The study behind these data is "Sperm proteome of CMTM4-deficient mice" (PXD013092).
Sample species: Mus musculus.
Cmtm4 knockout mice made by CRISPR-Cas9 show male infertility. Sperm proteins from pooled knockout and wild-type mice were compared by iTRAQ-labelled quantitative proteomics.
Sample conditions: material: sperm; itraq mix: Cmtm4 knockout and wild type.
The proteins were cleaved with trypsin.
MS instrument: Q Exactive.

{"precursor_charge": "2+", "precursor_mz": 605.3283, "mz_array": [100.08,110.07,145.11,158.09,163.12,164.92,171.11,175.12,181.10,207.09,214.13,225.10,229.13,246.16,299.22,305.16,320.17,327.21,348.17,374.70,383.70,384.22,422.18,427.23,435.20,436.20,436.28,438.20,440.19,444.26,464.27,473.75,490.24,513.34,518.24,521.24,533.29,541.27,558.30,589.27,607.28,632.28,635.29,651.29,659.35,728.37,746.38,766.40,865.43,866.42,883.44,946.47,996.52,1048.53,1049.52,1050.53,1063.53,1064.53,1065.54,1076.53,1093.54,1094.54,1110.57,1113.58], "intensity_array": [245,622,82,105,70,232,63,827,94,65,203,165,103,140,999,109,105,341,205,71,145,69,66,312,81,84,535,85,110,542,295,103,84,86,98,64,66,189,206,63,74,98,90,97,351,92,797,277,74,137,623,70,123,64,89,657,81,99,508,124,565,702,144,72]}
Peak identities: 175.12 y1+ +R; 246.16 y2+ +A; 444.26 y4+ +PT; 558.30 y5+ +N; 659.35 y6+ +T; 746.38 y7+ +S; 883.44 y8+ +H; 996.52 y9+ +L; 214.13 b1+ +[iTRAQ4plex]-S[Dehydrated]; 327.21 b2+ +L; 464.27 b3+ +H; 766.40 b6+ +STN; 383.70 b6++; 158.09 y1-NH3+; 229.13 y2-NH3+; 427.23 y4-NH3+; 541.27 y5-NH3+; 728.37 y7-H2O+; 865.43 y8-H2O+; 866.42 y8-NH3+; 533.29 b4-H2O+; 374.70 b6-H2O++; 473.75 b8-H2O++; 299.22 a2+; 436.28 a3+; 207.09 int. HS-H2O; 225.10 int. HS; 440.19 int. HSTN; 110.07 imm(H); 145.11 whole tag
Possible peptides:
#1 [iTRAQ4plex]-S[Dehydrated]LHSTNPTAR, probability 0.90
Mods: an iTRAQ 4-plex tag on the N-terminus and dehydration on S1
Formula: C48[13C]3H84N17[15N]O16
Monoisotopic mass: 1208.6384 Da
Share of listed intensity explained: 62%
Bond coverage: 8 of 9
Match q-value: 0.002
Observed mass: 1208.642 Da